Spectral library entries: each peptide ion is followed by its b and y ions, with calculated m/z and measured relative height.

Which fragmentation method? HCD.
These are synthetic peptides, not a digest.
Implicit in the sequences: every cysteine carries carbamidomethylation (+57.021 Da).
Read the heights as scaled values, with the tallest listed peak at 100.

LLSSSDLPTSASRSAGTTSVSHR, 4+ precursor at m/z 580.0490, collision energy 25
175.119 <2> [y1];
227.175 <46> [b2];
314.207 <7> [b3];
343.683 <3> [y6++];
399.210 <6> [y3];
498.278 <3> [y4];
534.605 <36> [y16+++];
572.299 <11> [y17+++];
579.802 <94> [y11++];
585.310 <7> [y5];
603.298 <5> [b6];
610.642 <4> [y18+++];
623.318 <6> [y12++];
639.652 <16> [y19+++];
658.837 <5> [y13++];
668.663 <18> [y20+++];
697.674 <93> [y21+++];
702.353 <9> [y14++];
716.383 <3> [b7];
735.368 <10> [y22+++];
752.877 <8> [y15++];
801.403 <100> [y16++];
844.427 <2> [y8];
857.945 <7> [y17++];
915.459 <6> [y18++];
915.464 <6> [y9];
958.975 <7> [y19++];
959.989 <4> [b20++];
1002.491 <2> [y20++]

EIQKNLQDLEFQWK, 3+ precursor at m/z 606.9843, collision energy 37
147.113 <35> [y1];
243.134 <22> [b2];
333.192 <100> [y2];
371.193 <5> [b3];
461.251 <20> [y3];
608.319 <64> [y4];
613.330 <5> [b5];
737.362 <55> [y5];
850.446 <24> [y6];
854.473 <4> [b7];
965.473 <35> [y7];
969.500 <4> [b8];
1093.531 <5> [y8];
1206.615 <4> [y9]

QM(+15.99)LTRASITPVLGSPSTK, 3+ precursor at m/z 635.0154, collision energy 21
147.113 <2> [y1];
276.101 <2> [b2];
345.195 <1> [y7++];
402.705 <1> [b7++];
432.245 <1> [y4];
443.256 <37> [y9++];
459.247 <4> [b8++];
493.779 <9> [y10++];
509.771 <19> [b9++];
519.277 <2> [y5];
558.298 <2> [b10++];
576.299 <19> [y6];
607.832 <7> [b11++];
629.356 <100> [y13++];
664.374 <6> [b12++];
689.383 <12> [y7];
692.884 <1> [b13++];
757.930 <1> [y15++];
788.451 <2> [y8];
804.403 <1> [b7];
814.473 <5> [y16++];
885.504 <23> [y9];
887.990 <1> [y17++];
917.487 <4> [b8];
986.552 <2> [y10];
1018.535 <10> [b9]

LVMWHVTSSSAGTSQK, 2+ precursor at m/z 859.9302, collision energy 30
147.113 <8> [y1];
213.160 <29> [b2];
275.171 <6> [y2];
344.200 <21> [b3];
362.203 <8> [y3];
520.273 <13> [y5];
530.280 <9> [b4];
591.310 <8> [y6];
595.294 <61> [y12++];
667.338 <50> [b5];
688.334 <54> [y13++];
753.854 <60> [y14++];
766.407 <41> [b6];
852.406 <28> [y9];
953.453 <100> [y10];
1052.522 <87> [y11];
1189.581 <72> [y12];
1375.660 <21> [y13];
1506.701 <8> [y14]

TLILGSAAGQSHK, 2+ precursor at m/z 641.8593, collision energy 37
147.113 <4> [y1];
215.139 <100> [b2];
284.172 <11> [y2];
328.223 <22> [b3];
349.683 <1> [y7++];
371.204 <16> [y3];
393.199 <1> [y8++];
421.709 <4> [y9++];
478.251 <4> [y10++];
556.284 <16> [y5];
627.321 <16> [y6];
698.358 <10> [y7];
785.390 <14> [y8];
842.411 <72> [y9];
955.496 <46> [y10];
1068.580 <13> [y11]

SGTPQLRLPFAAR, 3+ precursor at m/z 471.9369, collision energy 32
145.061 <4> [b2];
175.119 <6> [y1];
246.108 <5> [b3];
246.156 <1> [y2];
281.161 <3> [y5++];
317.193 <4> [y3];
337.703 <1> [y6++];
415.753 <3> [y7++];
464.262 <4> [y4];
472.295 <22> [y8++];
536.325 <27> [y9++];
561.314 <11> [y5];
584.851 <100> [y10++];
635.375 <8> [y11++];
663.886 <9> [y12++];
674.398 <3> [y6];
740.405 <1> [b7];
853.489 <1> [b8]

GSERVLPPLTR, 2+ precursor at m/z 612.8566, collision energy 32
175.119 <76> [y1];
276.167 <6> [y2];
292.182 <2> [y5++];
321.682 <3> [b6++];
370.208 <29> [b7++];
418.735 <17> [b8++];
430.204 <24> [b4];
475.277 <4> [b9++];
476.309 <52> [y8++];
486.303 <7> [y4];
525.801 <3> [b10++];
529.273 <11> [b5];
540.830 <7> [y9++];
583.356 <100> [y5];
642.357 <55> [b6];
696.440 <39> [y6];
739.410 <5> [b7];
795.509 <31> [y7];
949.547 <20> [b9];
1050.594 <21> [b10]

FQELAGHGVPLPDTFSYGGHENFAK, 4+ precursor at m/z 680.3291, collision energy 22
147.113 <3> [y1];
218.150 <1> [y2];
276.134 <47> [b2];
365.218 <1> [y3];
373.185 <1> [y6++];
392.193 <4> [b7++];
405.177 <10> [b3];
420.704 <11> [b8++];
430.206 <2> [y8++];
453.211 <1> [y12+++];
470.238 <43> [b9++];
479.261 <2> [y4];
511.738 <2> [y9++];
518.261 <2> [b4];
518.764 <8> [b10++];
523.904 <24> [y14+++];
555.254 <4> [y10++];
575.306 <13> [b11++];
589.298 <1> [b5];
593.949 <35> [y16+++];
608.304 <1> [y5];
623.833 <2> [b12++];
628.788 <1> [y11++];
646.320 <1> [b6];
679.312 <5> [y12++];
681.346 <100> [b13++];
710.673 <4> [y20+++];
731.870 <2> [b14++];
734.352 <10> [y21+++];
736.826 <3> [y13++];
772.047 <16> [y22+++];
783.378 <1> [b7];
785.352 <61> [y14++];
785.366 <61> [b22+++];
802.384 <2> [y7];
805.404 <1> [b15++];
815.061 <88> [y23+++];
840.400 <4> [b8];
841.894 <3> [y15++];
857.747 <9> [y24+++];
859.406 <4> [y8];
890.420 <68> [y16++];
939.468 <18> [b9];
939.955 <1> [y17++];
968.465 <2> [y18++];
1109.501 <1> [y10];
1149.605 <6> [b11]

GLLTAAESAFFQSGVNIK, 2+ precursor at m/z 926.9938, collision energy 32
147.113 <22> [y1];
171.113 <37> [b2];
260.197 <14> [y2];
284.197 <39> [b3];
374.240 <63> [y3];
385.245 <34> [b4];
456.282 <15> [b5];
473.308 <16> [y4];
527.319 <16> [b6];
530.330 <48> [y5];
617.362 <89> [y6];
656.361 <9> [b7];
743.393 <5> [b8];
745.420 <42> [y7];
814.430 <6> [b9];
892.489 <88> [y8];
961.499 <4> [b10];
1039.557 <93> [y9];
1108.567 <3> [b11];
1110.594 <56> [y10];
1197.626 <100> [y11];
1326.669 <72> [y12];
1380.679 <8> [b14];
1397.706 <84> [y13];
1468.743 <44> [y14];
1569.791 <28> [y15]

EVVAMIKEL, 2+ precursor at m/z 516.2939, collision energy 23
132.102 <32> [y1];
229.118 <58> [b2];
261.145 <6> [y2];
317.186 <2> [y5++];
328.187 <19> [b3];
352.704 <5> [y6++];
389.239 <43> [y3];
399.224 <9> [b4];
402.238 <27> [y7++];
450.747 <8> [b8++];
451.773 <2> [y8++];
502.324 <47> [y4];
530.264 <6> [b5];
633.364 <65> [y5];
643.348 <7> [b6];
704.401 <100> [y6];
771.443 <3> [b7];
803.470 <85> [y7];
900.486 <23> [b8]

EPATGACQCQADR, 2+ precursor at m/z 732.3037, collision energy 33
175.119 <32> [y1];
290.146 <17> [y2];
361.183 <18> [y3];
469.184 <13> [y7++];
489.242 <21> [y4];
583.737 <11> [y10++];
649.272 <38> [y5];
777.331 <33> [y6];
937.361 <86> [y7];
1008.399 <29> [y8];
1065.420 <100> [y9];
1166.468 <37> [y10];
1237.505 <17> [y11]